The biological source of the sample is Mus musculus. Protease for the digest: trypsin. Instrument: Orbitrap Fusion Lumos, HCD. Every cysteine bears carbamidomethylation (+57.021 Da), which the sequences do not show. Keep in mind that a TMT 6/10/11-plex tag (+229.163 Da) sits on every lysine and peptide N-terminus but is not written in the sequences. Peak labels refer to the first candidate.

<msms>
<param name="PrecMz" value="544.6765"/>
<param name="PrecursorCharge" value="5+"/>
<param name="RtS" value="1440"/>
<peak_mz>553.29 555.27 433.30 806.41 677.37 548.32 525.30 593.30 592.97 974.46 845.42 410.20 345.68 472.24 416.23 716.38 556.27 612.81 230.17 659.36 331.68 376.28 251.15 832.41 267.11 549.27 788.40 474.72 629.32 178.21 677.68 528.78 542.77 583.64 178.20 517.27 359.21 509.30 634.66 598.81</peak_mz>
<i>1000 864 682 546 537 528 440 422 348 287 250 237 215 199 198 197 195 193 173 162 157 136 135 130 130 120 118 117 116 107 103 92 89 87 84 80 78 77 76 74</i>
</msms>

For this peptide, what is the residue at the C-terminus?
K, lysine.

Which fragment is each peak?
ion	m/z
y1	376.28
y2	433.30
y3	548.32
y4	677.37
y5	806.41
y6^2	472.24
y7^2	528.78
b1	359.21
b2	416.23
b3	553.29
b4^2	345.68
b5^2	410.20
b6^2	474.72
b11^2	832.41
b11^3	555.27
b12^3	592.97
y4-H2O	659.36
y5-H2O	788.40
a3	525.30
internal LH	251.15
internal HE	267.11
whole tag	230.17
b12^3 M+1	593.30

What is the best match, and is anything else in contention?
1. EGHHEEGGKEDLHEEDGK [99%]

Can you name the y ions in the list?
y1, y2, y3, y4, y5, y6 and y7.

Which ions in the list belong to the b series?
b1, b2, b3, b4, b5, b6, b11 and b12.

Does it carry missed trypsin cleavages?
1, on the C-terminal side of K9.